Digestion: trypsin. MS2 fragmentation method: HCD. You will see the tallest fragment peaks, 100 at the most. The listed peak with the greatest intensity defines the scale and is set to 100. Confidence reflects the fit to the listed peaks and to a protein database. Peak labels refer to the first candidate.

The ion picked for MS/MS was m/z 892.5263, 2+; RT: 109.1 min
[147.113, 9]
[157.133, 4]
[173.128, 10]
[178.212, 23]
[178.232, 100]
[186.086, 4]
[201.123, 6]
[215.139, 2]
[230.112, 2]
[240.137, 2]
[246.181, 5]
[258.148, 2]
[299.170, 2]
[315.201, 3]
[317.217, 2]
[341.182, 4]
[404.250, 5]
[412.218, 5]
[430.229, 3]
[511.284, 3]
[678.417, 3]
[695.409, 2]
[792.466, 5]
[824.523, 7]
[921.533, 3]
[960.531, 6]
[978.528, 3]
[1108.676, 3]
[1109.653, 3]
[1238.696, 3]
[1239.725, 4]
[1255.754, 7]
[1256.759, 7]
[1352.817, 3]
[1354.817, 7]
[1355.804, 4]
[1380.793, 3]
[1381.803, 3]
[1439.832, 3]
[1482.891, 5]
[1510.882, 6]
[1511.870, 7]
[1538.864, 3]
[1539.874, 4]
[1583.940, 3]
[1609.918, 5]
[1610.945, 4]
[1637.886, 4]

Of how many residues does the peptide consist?
Length: 17 residues.

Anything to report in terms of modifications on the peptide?
Negative.

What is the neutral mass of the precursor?
Multiplying (m/z − 1.00728) by 2 gives a neutral mass of 1783.038 Da.

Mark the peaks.
147.113 is y1; 246.181 is y2; 317.217 is y3; 404.250 is y4; 824.523 is y8; 1108.676 is y10; 1255.754 is y11; 1354.817 is y12; 792.466 is y15++; 201.123 is b2; 430.229 is b5; 960.531 is b9; 1380.793 is b13; 1538.864 is b15; 341.182 is b4-H2O; 412.218 is b5-H2O; 511.284 is b6-H2O; 173.128 is a2; 230.112 is internal TGA; 1256.759 is y11 isotope; 1381.803 is b13 isotope; 1539.874 is b15 isotope

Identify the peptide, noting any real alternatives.
SLTGAVFQRPPLISAVK [firm]

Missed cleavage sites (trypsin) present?
Zero.

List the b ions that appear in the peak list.
b2, b5, b9, b13 and b15.

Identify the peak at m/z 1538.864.
The peak at m/z 1538.864 belongs to b15, i.e. the first 15 residues (SLTGAVFQRPPLISA), charge 1+.

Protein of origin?
H/ACA ribonucleoprotein complex subunit 4 (CBF5, Q9LD90), residues 166 to 182; it is shared, with other genes numbering 3.